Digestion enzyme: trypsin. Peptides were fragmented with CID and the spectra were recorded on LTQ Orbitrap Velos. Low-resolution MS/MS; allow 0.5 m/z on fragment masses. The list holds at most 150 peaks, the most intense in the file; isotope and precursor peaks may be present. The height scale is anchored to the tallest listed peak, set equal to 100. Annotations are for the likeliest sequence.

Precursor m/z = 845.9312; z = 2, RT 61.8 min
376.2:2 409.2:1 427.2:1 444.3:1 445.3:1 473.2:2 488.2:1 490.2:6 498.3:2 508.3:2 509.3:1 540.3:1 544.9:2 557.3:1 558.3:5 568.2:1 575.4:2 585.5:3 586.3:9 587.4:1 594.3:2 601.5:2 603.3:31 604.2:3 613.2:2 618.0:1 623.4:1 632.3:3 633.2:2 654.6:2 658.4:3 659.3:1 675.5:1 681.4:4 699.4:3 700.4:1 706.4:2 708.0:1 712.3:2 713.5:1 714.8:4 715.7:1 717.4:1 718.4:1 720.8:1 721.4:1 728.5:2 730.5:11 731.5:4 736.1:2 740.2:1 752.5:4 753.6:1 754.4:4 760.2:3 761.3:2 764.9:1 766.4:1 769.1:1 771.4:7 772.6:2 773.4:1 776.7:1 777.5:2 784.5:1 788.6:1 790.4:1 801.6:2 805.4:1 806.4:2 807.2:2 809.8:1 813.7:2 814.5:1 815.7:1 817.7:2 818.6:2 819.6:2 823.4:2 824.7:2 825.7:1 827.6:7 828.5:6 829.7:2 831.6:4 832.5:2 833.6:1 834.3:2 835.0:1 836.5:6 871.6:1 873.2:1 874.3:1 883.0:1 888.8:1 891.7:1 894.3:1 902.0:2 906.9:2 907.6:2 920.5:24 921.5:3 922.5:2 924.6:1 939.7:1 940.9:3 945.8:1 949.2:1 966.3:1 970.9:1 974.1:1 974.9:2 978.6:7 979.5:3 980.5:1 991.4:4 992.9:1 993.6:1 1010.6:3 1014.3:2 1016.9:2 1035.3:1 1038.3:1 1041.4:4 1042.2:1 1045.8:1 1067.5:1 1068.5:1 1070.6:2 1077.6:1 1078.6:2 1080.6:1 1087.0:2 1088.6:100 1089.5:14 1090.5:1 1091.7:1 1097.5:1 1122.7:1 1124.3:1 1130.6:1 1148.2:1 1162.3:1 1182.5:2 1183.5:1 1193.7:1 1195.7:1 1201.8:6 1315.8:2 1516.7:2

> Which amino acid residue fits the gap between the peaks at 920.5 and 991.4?
The separation is 70.9, consistent with alanine (A) at residue mass 71.0.

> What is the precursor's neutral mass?
1689.848 Da, calculated as (m/z − 1.00728) × 2.

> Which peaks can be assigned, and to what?
y11 at 1088.6, b5 at 603.3, y9 at 920.5, y11 M+1 at 1089.5, b5-NH3 at 586.3, b7 at 771.4, b4 at 490.2, y12 at 1201.8, y10 at 991.4, b7-NH3 at 754.4, y6 at 681.4, y7 at 752.5, y13(2+) at 658.4, b5 M+1 at 604.2, b10 at 1010.6, b7 M+1 at 772.6, y8-NH3 at 806.4, y11(2+) at 544.9, y13 at 1315.8, y12(2+) at 601.5, y7 M+1 at 753.6, b5-NH3 M+1 at 587.4

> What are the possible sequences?
DFLNLPAPAASGQSFR, very strong

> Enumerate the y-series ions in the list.
y6, y7, y9, y10, y11, y12 and y13.

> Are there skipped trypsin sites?
Missed sites: 0.

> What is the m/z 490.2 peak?
That peak, m/z 490.2, is b4: the first 4 residues (DFLN), charge 1+.